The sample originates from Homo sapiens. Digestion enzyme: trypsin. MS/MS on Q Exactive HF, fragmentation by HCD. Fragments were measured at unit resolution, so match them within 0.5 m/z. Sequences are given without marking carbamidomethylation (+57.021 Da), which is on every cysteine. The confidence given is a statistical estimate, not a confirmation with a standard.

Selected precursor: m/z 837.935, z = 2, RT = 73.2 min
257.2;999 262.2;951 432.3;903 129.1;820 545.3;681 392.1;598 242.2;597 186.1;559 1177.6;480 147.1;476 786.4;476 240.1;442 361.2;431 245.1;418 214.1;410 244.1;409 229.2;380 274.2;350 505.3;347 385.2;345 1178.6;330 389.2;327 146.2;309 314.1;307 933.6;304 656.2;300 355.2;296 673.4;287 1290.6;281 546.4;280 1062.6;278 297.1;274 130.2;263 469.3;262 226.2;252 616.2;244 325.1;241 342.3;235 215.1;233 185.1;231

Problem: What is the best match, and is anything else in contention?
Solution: AGQQLDEFLQLAVDK
How sure: 0.99

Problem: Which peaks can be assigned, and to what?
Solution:
147.1,y1
262.2,y2
361.2,y3
432.3,y4
545.3,y5
673.4,y6
786.4,y7
933.6,y8
1062.6,y9
1177.6,y10
1290.6,y11
129.1,b2
257.2,b3
385.2,b4
240.1,b3-17
229.2,a3
546.4,y5+i
1178.6,y10+i

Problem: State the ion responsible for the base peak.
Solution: m/z 257.2 is due to b3, that is, the first 3 residues (AGQ), charge 1+.